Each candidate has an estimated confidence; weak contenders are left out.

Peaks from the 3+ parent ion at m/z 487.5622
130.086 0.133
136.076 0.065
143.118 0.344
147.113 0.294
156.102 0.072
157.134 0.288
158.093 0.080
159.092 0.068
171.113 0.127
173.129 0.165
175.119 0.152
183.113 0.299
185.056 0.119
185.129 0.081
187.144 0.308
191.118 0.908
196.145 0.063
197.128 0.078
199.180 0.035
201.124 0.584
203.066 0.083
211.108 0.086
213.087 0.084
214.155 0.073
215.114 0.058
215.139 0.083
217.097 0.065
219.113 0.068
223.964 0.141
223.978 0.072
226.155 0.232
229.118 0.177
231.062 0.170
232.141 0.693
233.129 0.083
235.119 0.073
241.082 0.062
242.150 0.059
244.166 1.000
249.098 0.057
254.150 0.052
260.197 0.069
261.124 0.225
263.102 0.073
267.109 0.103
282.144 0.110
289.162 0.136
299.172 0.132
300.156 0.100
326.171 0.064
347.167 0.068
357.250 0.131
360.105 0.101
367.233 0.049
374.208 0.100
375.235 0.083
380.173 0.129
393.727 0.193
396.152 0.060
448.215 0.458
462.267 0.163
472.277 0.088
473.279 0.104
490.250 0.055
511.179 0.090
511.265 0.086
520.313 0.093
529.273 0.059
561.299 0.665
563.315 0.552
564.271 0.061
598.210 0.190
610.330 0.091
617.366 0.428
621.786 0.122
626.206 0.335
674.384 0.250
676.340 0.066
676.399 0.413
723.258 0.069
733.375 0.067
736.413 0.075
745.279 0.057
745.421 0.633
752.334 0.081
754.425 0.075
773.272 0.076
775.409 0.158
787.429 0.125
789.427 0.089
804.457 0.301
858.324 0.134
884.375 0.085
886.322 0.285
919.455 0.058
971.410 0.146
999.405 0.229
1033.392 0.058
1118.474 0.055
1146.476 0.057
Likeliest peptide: AFDDEEHPYLPK [0.99]
PTMs: none
Calculated monoisotopic mass: 1459.6620 Da
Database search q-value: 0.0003
Observed mass: 1459.665 Da
Fragment assignments:
| m/z | ion |
|---|---|
| 244.166 | y(2) |
| 191.118 | a(2) |
| 617.366 | y(5) |
| 147.113 | y(1) |
| 226.155 | y(2)-H2O |
| 130.086 | y(1)-NH3 |
| 357.250 | y(3) |
| 621.786 | y(10)++ |
| 520.313 | y(4) |
| 754.425 | y(6) |
| 219.113 | b(2) |
| 136.076 | immonium Y |
| 564.271 | y(9)++ |
Probable second peptide in the scan: EVALLTDGR, charge 2, m/z 487.27; its peaks: y(1) 175.119, b(2) 229.118, y(2) 232.141, b(3) 300.156, y(3) 347.167, y(4) 448.215, y(5) 561.299, y(6) 674.384, y(7) 745.421

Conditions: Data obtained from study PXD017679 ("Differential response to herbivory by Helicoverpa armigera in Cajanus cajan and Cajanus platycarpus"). Species: Cajanus cajan. Experimental condition: material: leaf. For digestion, trypsin was used. The experiment used Q Exactive HF as its mass spectrometer.